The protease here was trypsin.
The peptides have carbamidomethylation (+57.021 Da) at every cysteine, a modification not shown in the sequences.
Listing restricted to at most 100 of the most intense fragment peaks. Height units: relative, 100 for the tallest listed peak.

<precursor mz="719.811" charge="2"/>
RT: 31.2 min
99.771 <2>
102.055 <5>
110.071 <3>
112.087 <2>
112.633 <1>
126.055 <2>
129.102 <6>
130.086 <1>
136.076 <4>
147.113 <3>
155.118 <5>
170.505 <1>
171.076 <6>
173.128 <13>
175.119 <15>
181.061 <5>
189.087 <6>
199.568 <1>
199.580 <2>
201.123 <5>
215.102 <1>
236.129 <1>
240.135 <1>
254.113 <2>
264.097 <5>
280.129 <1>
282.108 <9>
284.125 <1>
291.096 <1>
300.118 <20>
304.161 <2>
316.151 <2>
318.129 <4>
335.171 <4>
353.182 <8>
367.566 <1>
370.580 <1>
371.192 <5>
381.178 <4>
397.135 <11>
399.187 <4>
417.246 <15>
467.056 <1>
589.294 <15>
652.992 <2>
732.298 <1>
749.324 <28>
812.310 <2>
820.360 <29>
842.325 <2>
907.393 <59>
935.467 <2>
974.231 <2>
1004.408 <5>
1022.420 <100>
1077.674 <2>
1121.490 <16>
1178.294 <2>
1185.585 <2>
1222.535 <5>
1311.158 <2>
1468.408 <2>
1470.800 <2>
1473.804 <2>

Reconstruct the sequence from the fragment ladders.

Precursor: m/z 719.811; charge: 2+; neutral mass: 1437.607 Da.

y series, C-terminal end first, starting from the mass of water plus a proton (19.018):
y1 175.119: +156.101 = R
y2 304.161: +129.042 = E
y3 417.246: +113.085 = L/I
y5 589.294: +172.048 = a gap, perhaps D + G
y6 749.324: +160.030 = C(+57.02)
y7 820.360: +71.036 = A
y8 907.393: +87.033 = S
y9 1022.420: +115.027 = D
y10 1121.490: +99.070 = V
y11 1222.535: +101.045 = T
How far from the last y ion to MH+? 216.08 = a gap, perhaps D + T, or E + S

These singly charged ions give only part of the sequence: <216.08>TVDSAC<172.048>LER. Any L could be I.

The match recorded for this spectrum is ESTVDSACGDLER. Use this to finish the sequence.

ES accounts for the 216.08 gap (calc. 216.075).
GD accounts for the 172.048 gap (calc. 172.048).
Peptide mass: 1437.604 Da (calculated).

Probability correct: 99%
Fragment matches:
102.06	a1
112.09	imm(R-NH3)
173.13	int TV-CO
175.12	y1
189.09	a2
201.12	int TV
215.10	int VD
300.12	b3-H2O
304.16	y2
316.15	int TVD
318.13	b3
399.19	b4-H2O
417.25	y3
589.29	y5
732.30	y6-NH3
749.32	y6
820.36	y7
907.39	y8
1004.41	y9-H2O
1022.42	y9
1121.49	y10
1222.54	y11